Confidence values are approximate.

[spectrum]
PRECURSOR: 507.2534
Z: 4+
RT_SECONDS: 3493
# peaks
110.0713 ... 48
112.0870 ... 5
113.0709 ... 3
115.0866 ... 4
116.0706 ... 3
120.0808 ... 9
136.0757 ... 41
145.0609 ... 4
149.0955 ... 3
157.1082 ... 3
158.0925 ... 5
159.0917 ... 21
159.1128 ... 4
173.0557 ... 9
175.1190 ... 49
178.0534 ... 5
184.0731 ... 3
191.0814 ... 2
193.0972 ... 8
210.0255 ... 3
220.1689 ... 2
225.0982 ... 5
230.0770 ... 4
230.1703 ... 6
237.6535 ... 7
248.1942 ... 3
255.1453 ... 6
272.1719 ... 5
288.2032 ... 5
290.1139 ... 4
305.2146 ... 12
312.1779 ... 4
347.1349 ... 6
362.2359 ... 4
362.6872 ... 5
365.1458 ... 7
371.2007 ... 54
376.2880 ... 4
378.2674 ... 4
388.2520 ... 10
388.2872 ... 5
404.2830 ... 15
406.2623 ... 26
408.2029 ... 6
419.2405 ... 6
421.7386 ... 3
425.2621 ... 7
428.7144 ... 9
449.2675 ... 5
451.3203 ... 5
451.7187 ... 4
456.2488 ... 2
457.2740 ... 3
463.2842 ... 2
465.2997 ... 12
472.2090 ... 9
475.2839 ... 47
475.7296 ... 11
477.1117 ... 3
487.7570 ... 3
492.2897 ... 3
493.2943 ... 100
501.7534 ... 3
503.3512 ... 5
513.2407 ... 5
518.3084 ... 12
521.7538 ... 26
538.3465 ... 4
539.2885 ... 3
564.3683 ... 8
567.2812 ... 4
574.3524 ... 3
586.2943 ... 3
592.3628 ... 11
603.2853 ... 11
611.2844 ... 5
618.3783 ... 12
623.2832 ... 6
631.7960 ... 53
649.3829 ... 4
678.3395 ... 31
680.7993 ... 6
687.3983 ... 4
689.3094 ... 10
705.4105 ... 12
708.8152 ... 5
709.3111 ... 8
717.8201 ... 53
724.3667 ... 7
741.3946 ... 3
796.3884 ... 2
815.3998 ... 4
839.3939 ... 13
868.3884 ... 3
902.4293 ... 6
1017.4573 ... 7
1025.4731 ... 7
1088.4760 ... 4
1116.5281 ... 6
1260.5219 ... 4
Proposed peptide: (tmtpro)-TSVGDGYWDLRC(cam)HR (prob. 0.99)
Modifications: a TMTpro tag on the N-terminus and carbamidomethylation on C12 | Elemental formula: C81[13C]7H133N25[15N]2O26S | Theoretical neutral mass: 2024.9811 Da | Intensity explained: 69% | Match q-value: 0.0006 | Order not shown by the fragments: L10-R11
Matched peaks:
ion	m/z
immonium H	110.0713
immonium R-NH3	112.0870
immonium Y	136.0757
internal GD-CO	145.0609
y1-H2O	157.1082
y1-NH3	158.0925
immonium W	159.0917
internal GD	173.0557
y1	175.1190
internal GDG	230.0770
tag ion	305.2146
y2	312.1779
y5-NH3^2+	362.6872
y5^2+	371.2007
a1	378.2674
b1	406.2623
y6^2+	428.7144
a2	465.2997
y3	472.2090
b2-H2O	475.2839
b2	493.2943
y7-NH3^2+	513.2407
y7^2+	521.7538
a3	564.3683
internal LRC(cam)H	567.2812
b3-H2O	574.3524
b3	592.3628
y8^2+	603.2853
y4-NH3	611.2844
y9-NH3^2+	623.2832
y9^2+	631.7960
b4	649.3829
y10-NH3^2+	680.7993
y10^2+	689.3094
y11-H2O^2+	708.8152
y11-NH3^2+	709.3111
y11^2+	717.8201
y5-NH3	724.3667
y5	741.3946
y6-NH3	839.3939
y7-NH3	1025.4731

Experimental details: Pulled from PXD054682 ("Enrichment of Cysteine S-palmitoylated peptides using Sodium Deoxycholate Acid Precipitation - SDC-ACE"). The study covers Acyrthosiphon pisum and Mus musculus. Sample conditions: material: tissue membrane protein fraction (pooled TMT mix of six tissues); tmt channels: kidney, heart, brain, liver, brown adipose tissue, white adipose tissue (2 replicates each), tissue mixture; extract: SDC-ACE enriched de-palmitoylated peptides; method: TMTpro labelling, high pH RP fractionation, Orbitrap Exploris 480, HCD; fraction: high pH fraction 04. Cleaved with trypsin. Fragmentation: HCD.